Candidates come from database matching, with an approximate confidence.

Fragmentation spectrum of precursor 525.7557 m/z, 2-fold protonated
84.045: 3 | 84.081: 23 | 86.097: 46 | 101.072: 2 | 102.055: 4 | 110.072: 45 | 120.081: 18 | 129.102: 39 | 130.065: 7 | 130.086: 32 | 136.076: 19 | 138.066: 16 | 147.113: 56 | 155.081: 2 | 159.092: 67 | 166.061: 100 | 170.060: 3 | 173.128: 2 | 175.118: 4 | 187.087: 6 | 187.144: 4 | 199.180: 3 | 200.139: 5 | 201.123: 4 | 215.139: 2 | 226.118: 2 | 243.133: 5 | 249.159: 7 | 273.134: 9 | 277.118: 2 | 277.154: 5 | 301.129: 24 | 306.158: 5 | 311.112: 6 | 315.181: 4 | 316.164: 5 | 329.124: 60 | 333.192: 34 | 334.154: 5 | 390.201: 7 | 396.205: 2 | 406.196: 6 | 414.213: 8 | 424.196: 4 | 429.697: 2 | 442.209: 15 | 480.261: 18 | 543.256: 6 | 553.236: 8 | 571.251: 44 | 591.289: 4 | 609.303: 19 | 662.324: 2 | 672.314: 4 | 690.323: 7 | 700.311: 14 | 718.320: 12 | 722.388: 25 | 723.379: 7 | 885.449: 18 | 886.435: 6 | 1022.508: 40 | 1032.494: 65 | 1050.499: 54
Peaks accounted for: [(147.11, "y1 +K"), (333.19, "y2 +W"), (480.26, "y3 +F"), (609.30, "y4 +E"), (722.39, "y5 +I"), (885.45, "y6 +Y"), (166.06, "b1 +[Formyl]-H"), (329.12, "b2 +Y"), (442.21, "b3 +I"), (571.25, "b4 +E"), (718.32, "b5 +F"), (129.10, "y1-H2O"), (130.09, "y1-NH3"), (315.18, "y2-H2O"), (316.16, "y2-NH3"), (591.29, "y4-H2O"), (311.11, "b2-H2O"), (424.20, "b3-H2O"), (553.24, "b4-H2O"), (700.31, "b5-H2O"), (138.07, "a1"), (301.13, "a2"), (414.21, "a3"), (543.26, "a4"), (690.32, "a5"), (1050.50, "precursor"), (215.14, "int(IE-CO)"), (243.13, "int(IE)"), (249.16, "int(YI-CO)"), (277.12, "int(EF)"), (277.15, "int(YI)"), (306.16, "int(FW-CO)"), (334.15, "int(FW)"), (390.20, "int(IEF)"), (406.20, "int(YIE)"), (84.05, "imm. E-H2O"), (84.08, "imm. K-NH3"), (86.10, "imm. L/I"), (102.06, "imm. E"), (110.07, "imm. H"), (120.08, "imm. F"), (136.08, "imm. Y"), (159.09, "imm. W")]
Top candidate: [Formyl]-HYIEFWK [90%]
Elemental formula: C53H67N11O12
Calculated monoisotopic mass: 1049.4971 Da
Precursor mass error: -0.2 ppm
Matched intensity: 83%
Cleavages seen: 6 of 6
Stretches of unproven order: none

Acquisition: This one is from Arabidopsis thaliana. Recorded for this sample: strain: Col-0; material: root; treatment: biotin 150 µM, 1 h; extract: streptavidin pull-down of biotinylated proteins. The digesting enzyme was trypsin. The instrument was Q Exactive HF. Processing: isotope clusters collapsed and converted to charge 1; other peaks left as measured.